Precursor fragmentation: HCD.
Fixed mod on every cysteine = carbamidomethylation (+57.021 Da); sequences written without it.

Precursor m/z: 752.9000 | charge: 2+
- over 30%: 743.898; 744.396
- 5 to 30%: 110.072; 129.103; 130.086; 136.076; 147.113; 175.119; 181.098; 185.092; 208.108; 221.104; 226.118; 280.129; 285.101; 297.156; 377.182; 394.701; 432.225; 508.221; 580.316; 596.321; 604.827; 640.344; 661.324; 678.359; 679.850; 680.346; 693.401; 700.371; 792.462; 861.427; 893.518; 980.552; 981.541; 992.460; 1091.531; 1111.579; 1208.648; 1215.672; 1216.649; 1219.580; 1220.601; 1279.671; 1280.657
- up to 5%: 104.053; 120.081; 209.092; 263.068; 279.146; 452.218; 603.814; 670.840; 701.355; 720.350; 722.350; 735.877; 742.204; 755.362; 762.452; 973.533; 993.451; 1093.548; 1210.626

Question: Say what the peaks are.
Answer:
y1 +K: 147.113
y4 +YNR: 580.316
y5 +L: 693.401
y6 +V: 792.462
y7 +T: 893.518
y8 +S: 980.552
y9 +M: 1111.579
y10 +P: 1208.648
y10++: 604.827
y11 +A: 1279.671
y11++: 640.344
b2 +QP: 226.118
b3 +A: 297.156
b12++: 679.850
y1-H2O: 129.103
y1-NH3: 130.086
y10-NH3++: 596.321
y12-NH3++: 680.346
b2-H2O: 208.108
b2-NH3: 209.092
b3-H2O: 279.146
b3-NH3: 280.129
b4-NH3: 377.182
b5-NH3: 508.221
b12-H2O++: 670.840
precursor-H2O++: 743.898
precursor-NH3++: 744.396
M immonium: 104.053
Y immonium: 136.076

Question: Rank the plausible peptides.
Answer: QPAPMSTVLYNRK
Certainty: secure, 99%

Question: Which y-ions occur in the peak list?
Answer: y1, y4, y5, y6, y7, y8, y9, y10 and y11.

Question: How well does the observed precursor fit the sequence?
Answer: Calculated m/z: 752.9007; error: -0.9 ppm.

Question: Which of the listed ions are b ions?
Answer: b2, b3 and b12.